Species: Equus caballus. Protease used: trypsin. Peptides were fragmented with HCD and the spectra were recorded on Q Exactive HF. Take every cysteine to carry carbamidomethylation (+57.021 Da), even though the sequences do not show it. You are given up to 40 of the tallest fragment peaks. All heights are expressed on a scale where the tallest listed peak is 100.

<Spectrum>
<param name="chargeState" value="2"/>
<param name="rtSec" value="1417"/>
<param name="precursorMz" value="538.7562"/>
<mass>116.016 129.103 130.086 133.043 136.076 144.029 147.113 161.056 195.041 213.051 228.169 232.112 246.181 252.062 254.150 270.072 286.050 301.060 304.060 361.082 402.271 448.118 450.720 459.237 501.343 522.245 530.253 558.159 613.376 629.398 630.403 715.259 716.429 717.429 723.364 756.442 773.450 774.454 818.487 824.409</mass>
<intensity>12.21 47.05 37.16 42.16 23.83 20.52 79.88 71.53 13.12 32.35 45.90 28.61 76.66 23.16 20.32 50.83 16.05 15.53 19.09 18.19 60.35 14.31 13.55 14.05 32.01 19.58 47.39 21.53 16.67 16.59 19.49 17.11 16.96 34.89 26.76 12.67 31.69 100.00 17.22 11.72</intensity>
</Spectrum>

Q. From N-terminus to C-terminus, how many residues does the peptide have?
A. Peptide length = 10 residues.

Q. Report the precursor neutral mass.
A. Applying (m/z − 1.00728) × 2 yields 1075.498 Da.

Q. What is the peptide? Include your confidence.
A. [+27.9949]-DCGSQVGVVK
Match confidence: 0.90

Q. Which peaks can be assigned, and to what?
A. 129.103 [y1-H2O]; 130.086 [y1-NH3]; 133.043 [imm. C(cam)]; 144.029 [b1]; 147.113 [y1]; 228.169 [y2-H2O]; 246.181 [y2]; 286.050 [b2-H2O]; 304.060 [b2]; 361.082 [b3]; 402.271 [y4]; 448.118 [b4]; 501.343 [y5]; 558.159 [b5-H2O]; 629.398 [y6]; 716.429 [y7]; 773.450 [y8]